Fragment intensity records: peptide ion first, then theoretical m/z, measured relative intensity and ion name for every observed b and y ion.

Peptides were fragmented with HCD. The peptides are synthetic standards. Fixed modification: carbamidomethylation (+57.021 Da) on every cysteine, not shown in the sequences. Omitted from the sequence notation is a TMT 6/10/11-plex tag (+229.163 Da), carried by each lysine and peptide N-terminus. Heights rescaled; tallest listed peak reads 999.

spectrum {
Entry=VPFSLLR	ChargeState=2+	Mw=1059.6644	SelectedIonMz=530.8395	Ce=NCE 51
175.119	909 y1
288.203	90 y2
329.239	999 b1
401.287	50 y3
426.291	70 b2
488.319	70 y4
573.360	230 b3
635.388	60 y5
660.392	180 b4
732.440	200 y6
}

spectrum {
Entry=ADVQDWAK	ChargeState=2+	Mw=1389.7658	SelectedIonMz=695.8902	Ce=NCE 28
301.207	166 b1
376.276	333 y1
416.234	833 b2
447.313	166 y2
515.303	166 b3
633.392	999 y3
758.388	666 b5
975.546	166 y6
}

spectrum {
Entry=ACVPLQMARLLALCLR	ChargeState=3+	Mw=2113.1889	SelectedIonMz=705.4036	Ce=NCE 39
175.119	649 y1
288.203	110 y2
301.207	230 b1
448.234	90 y3
461.238	420 b2
560.306	999 b3
561.318	290 y4
608.854	70 y10^2
628.844	230 b9^2
632.355	310 y5
672.884	80 y11^2
685.386	180 b10^2
741.928	210 b11^2
745.439	310 y6
770.443	280 b5
777.447	639 b12^2
777.952	829 y13^2
827.486	140 y14^2
833.989	340 b13^2
858.523	330 y7
898.502	240 b6
907.502	410 y15^2
914.004	400 b14^2
970.546	180 b15^2
}

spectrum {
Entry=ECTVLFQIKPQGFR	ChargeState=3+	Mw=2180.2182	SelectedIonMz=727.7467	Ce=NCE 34
175.119	719 y1
302.664	20 y5^2
322.187	50 y2
359.213	470 b1
379.209	150 y3
481.293	200 y6^2
507.267	40 y4
519.243	180 b2
537.835	210 y7^2
601.864	190 y8^2
604.320	999 y5
620.291	360 b3
675.398	220 y9^2
719.360	609 b4
731.940	150 y10^2
781.474	110 y11^2
789.460	799 b9^2
831.998	60 y12^2
832.444	450 b5
902.016	50 b11^2
912.014	160 y13^2
930.526	40 b12^2
961.578	180 y6
979.512	140 b6
1004.061	160 b13^2
1074.662	110 y7
1107.571	90 b7
1202.721	60 y8
1220.655	60 b8
1349.789	60 y9
1462.873	10 y10
}

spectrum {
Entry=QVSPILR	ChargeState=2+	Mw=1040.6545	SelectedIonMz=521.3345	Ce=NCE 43
175.119	999 y1
288.203	80 y2
358.229	589 b1
401.287	10 y3
457.297	360 b2
498.340	140 y4
544.329	719 b3
585.372	130 y5
641.382	50 b4
684.440	160 y6
754.466	250 b5
}

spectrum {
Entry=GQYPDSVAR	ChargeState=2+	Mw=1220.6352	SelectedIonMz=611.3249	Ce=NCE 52
175.119	949 y1
246.156	140 y2
287.192	430 b1
345.224	50 y3
415.250	999 b2
432.257	589 y4
547.283	30 y5
578.314	470 b3
644.336	90 y6
675.366	10 b4
790.393	280 b5
807.400	20 y7
877.425	40 b6
}

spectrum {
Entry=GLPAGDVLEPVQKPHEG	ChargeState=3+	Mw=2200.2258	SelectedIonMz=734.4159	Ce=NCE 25
342.141	20 y3
400.276	130 b2
439.194	480 y4
462.759	60 y6^2
560.819	999 y8^2
625.341	180 y9^2
681.883	100 y10^2
731.417	140 y11^2
740.414	480 b6
796.451	130 y5
839.482	480 b7
882.027	929 b13^2
901.486	60 y15^2
924.510	140 y6
952.567	210 b8
1023.578	110 y7
1081.609	569 b9
1120.631	669 y8
1249.674	130 y9
}

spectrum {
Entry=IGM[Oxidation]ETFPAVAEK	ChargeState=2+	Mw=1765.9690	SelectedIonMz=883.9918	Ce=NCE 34
343.254	569 b1
376.276	679 y1
400.276	200 b2
422.260	20 y6^2
505.318	280 y2
547.311	60 b3
576.355	490 y3
675.424	150 y4
676.354	80 b4
746.461	70 y5
777.401	110 b5
843.514	999 y6
924.470	160 b6
990.582	200 y7
1091.630	120 y8
1191.628	40 b9
1220.672	60 y9
1262.665	30 b10
1391.708	20 b11
1424.729	20 y11
}